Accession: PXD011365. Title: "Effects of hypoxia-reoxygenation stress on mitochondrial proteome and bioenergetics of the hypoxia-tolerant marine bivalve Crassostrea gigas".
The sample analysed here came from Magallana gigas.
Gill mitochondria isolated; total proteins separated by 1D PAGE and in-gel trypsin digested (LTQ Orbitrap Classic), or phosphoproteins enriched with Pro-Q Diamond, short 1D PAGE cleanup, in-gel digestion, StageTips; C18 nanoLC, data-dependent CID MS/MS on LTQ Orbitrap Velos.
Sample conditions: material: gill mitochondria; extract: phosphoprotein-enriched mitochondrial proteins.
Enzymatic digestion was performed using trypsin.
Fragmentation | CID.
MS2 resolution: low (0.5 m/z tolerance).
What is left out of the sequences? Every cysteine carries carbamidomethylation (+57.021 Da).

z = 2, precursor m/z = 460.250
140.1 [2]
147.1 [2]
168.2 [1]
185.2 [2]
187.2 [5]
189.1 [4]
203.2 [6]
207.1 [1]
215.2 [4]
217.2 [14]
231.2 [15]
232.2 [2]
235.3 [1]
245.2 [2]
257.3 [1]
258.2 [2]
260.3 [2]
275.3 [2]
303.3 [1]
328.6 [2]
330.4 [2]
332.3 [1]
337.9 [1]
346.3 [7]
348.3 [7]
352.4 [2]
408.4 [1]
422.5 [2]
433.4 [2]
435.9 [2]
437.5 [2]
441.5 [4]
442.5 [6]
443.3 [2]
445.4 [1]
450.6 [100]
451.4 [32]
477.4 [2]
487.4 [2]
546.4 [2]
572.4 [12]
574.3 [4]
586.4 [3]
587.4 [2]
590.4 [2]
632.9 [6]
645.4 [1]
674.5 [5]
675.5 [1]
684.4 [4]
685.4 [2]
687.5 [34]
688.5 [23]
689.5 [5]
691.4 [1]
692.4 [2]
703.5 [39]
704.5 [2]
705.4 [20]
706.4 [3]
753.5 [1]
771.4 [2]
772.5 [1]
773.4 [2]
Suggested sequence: SEMIIAQK
Chance of being right: 98%
Modifications: none | Chemical formula: C39H70N10O13S | Monoisotopic mass: 918.4845 Da | Cleavages seen: 5 of 7 | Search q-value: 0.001 | Precursor neutral mass: 918.485 Da
Annotated peaks: [(189.1, "a2"), (217.2, "b2"), (258.2, "y2-17"), (275.3, "y2"), (346.3, "y3"), (348.3, "b3"), (352.4, "y6^2"), (546.4, "a5"), (572.4, "y5"), (574.3, "b5"), (703.5, "y6"), (704.5, "y6 iso1"), (773.4, "b7")]